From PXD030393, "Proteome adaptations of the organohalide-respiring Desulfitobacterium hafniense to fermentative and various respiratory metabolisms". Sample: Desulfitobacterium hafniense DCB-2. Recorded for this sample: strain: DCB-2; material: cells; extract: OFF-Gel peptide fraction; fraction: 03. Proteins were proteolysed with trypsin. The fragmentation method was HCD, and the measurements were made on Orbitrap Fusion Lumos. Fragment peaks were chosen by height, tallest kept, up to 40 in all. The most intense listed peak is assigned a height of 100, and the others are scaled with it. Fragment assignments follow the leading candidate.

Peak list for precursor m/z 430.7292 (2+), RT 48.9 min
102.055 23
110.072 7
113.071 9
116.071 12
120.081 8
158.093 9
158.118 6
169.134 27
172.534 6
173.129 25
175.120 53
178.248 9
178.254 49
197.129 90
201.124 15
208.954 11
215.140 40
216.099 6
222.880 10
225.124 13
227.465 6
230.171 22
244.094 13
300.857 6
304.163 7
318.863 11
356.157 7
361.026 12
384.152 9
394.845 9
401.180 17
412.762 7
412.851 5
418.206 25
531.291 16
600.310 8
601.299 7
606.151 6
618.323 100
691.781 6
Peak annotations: 175.12 y1, 304.16 y2, 418.21 y3, 531.29 y4, 618.32 y5, 158.09 y1-NH3, 401.18 y3-NH3, 600.31 y5-H2O, 601.30 y5-NH3, 225.12 b2-H2O, 102.06 a1, 215.14 a2, 173.13 int. LS-CO, 201.12 int. LS, 216.10 int. NE-CO, 244.09 int. NE
Leading candidate: (ac)-SLSINER (confident)
Mods: acetylation on the N-terminus
Elemental formula: C35H61N11O14
Monoisotopic mass: 859.4399 Da
Backbone bonds with an ion: 5 of 6
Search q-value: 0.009
Protein: Nitrite and sulphite reductase 4Fe-4S region (Dhaf_0868, B8FX45)
Location: 2-8
Species: Desulfitobacterium hafniense
Residues whose order the peaks leave open: S1-L2